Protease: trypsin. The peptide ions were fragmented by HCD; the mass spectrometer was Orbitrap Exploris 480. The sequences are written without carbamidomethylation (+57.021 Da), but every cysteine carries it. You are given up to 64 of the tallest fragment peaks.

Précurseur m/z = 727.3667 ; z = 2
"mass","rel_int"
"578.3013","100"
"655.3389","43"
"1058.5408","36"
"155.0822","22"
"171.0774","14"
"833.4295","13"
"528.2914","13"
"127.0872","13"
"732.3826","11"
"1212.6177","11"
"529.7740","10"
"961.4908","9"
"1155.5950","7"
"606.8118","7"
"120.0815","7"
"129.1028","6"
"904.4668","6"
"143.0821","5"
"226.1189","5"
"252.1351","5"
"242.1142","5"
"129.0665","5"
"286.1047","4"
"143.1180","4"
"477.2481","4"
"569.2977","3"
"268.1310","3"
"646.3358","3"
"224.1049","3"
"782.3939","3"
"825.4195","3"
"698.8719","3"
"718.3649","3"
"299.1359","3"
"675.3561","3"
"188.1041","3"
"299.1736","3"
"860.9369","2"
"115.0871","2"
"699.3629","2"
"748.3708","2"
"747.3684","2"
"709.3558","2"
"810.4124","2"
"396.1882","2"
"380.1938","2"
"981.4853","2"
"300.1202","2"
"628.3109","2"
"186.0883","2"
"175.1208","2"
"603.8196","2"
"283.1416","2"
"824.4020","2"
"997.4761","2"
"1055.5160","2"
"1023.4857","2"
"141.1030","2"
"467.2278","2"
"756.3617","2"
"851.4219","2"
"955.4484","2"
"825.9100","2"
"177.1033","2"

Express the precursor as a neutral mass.
That works out to 1452.719 Da: (m/z − 1.00728) × 2.

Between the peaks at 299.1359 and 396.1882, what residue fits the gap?
The residue mass of proline (P) is 97.0528, which matches the gap of 97.0523.

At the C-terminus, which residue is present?
R, that is, arginine.

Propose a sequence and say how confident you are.
GSPGPPGATGFPGAAGR (prob. 99%)

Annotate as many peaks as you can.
{"578.3013": "y13²⁺", "655.3389": "y15²⁺", "1058.5408": "y12", "155.0822": "int. PG", "833.4295": "y9", "528.2914": "y6", "127.0872": "int. PG-CO", "732.3826": "y8", "1212.6177": "y14", "529.7740": "y12²⁺", "961.4908": "y11", "1155.5950": "y13", "606.8118": "y14²⁺", "120.0815": "F immonium", "904.4668": "y10", "143.0821": "int. AA", "226.1189": "int. PGA", "252.1351": "int. PGP", "242.1142": "b3", "129.0665": "int. GA", "477.2481": "int. PGPPGA", "569.2977": "y13-H2O²⁺", "646.3358": "y15-H2O²⁺", "224.1049": "b3-H2O", "718.3649": "parent-H2O²⁺", "299.1359": "b4", "675.3561": "y7", "115.0871": "int. AA-CO", "396.1882": "b5", "175.1208": "y1", "1023.4857": "b12"}